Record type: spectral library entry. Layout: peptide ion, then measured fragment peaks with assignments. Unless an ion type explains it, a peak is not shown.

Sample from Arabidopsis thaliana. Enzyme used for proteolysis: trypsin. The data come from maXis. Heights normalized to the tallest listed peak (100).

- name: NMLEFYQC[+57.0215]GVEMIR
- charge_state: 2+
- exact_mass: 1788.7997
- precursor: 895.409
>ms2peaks
* (246.093 55.39) b2
* (359.177 74.57) b3
* (390.202 29.07) LEF internal
* (419.241 48.94) y3
* (488.215 38.28) b4
* (548.288 54.91) y4
* (635.283 20.18) b5
* (704.376 23.69) y6
* (864.408 77.57) y7
* (992.475 41.10) y8
* (1155.530 65.27) y9
* (1302.602 100.00) y10
* (1431.641 31.51) y11
* (1432.646 33.33) y11 isotope
Est. probability: 0.99

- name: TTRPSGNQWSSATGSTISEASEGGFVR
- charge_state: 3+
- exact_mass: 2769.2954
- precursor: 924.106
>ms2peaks
* (478.277 11.15) y4
* (535.300 34.68) y5
* (601.788 11.51) b11++
* (637.293 21.83) b12++
* (664.343 22.19) y6
* (679.302 11.39) b13-NH3++
* (751.375 22.43) y7
* (759.854 23.02) b15++
* (801.372 24.86) b16-H2O++
* (810.359 15.19) b16++
* (822.404 16.69) y8
* (857.908 19.22) b17-H2O++
* (866.911 16.11) b17++
* (910.432 19.56) b18++
* (918.433 14.81) p-NH3+++
* (951.455 37.33) y9
* (1001.464 14.09) b20-H2O++
* (1038.485 100.00) y10
* (1053.987 22.94) b21++
* (1151.555 20.34) y11
* (1252.622 15.75) y12
* (1339.642 16.62) y13
* (1396.664 35.71) y14
Est. probability: 0.99

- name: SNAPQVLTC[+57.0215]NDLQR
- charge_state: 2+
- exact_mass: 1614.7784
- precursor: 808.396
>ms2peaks
* (273.119 7.80) b3
* (325.187 11.91) PQV internal
* (416.260 6.13) y3
* (438.271 6.60) PQVL internal
* (481.201 11.21) b5-NH3
* (498.227 8.00) b5
* (531.291 10.90) y4
* (539.318 5.99) PQVLT internal
* (580.270 7.32) b6-NH3
* (597.302 19.46) b6
* (645.332 6.60) y5
* (672.340 100.00) y11++
* (693.358 5.79) b7-NH3
* (710.384 9.67) b7
* (805.360 20.66) y6
* (906.410 75.94) y7
* (1019.495 75.42) y8
* (1118.564 37.45) y9
* (1246.620 10.12) y10
Est. probability: 0.99